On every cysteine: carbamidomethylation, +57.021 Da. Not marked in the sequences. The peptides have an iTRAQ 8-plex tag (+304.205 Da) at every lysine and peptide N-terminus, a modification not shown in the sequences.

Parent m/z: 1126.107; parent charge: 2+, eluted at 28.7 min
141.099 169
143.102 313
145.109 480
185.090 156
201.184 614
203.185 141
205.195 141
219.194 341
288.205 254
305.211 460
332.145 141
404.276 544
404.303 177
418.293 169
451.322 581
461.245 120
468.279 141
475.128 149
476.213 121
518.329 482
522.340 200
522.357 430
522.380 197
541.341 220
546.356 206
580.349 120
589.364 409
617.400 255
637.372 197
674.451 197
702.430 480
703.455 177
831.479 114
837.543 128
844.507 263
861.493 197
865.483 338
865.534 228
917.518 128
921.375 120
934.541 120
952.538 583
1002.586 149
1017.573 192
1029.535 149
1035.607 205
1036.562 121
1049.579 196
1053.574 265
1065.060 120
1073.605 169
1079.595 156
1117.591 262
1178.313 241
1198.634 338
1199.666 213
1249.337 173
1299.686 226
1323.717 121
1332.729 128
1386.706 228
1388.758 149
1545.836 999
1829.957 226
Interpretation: VNALYSTPSIYTDAK
Confidence in the match: 65%
Other possibilities: VNALYSTPSLYTDAK [35%]
The I/L forms fit the peaks equally well.
Observed mass: 2250.199 Da
Peak labels for the first candidate: 305.211 = cleaved tag, 404.276 = b1+, 451.322 = y1+, 518.329 = b2+, 522.357 = y2+, 589.364 = b3+, 637.372 = y3+, 934.541 = b6-H2O+, 952.538 = b6+, 1036.562 = b7-NH3+, 1053.574 = b7+, 1117.591 = p-NH3++, 1299.686 = y9+, 1332.729 = b10-H2O+, 1829.957 = y14-H2O+

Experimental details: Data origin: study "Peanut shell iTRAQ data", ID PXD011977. Source organism: Arachis hypogaea. Conditions of this sample: run type: fraction series; material: shell; extract: high-pH reversed-phase peptide fraction; itraq channels: mixed treatment conditions. Proteolytic enzyme: trypsin. MS used: TripleTOF 5600.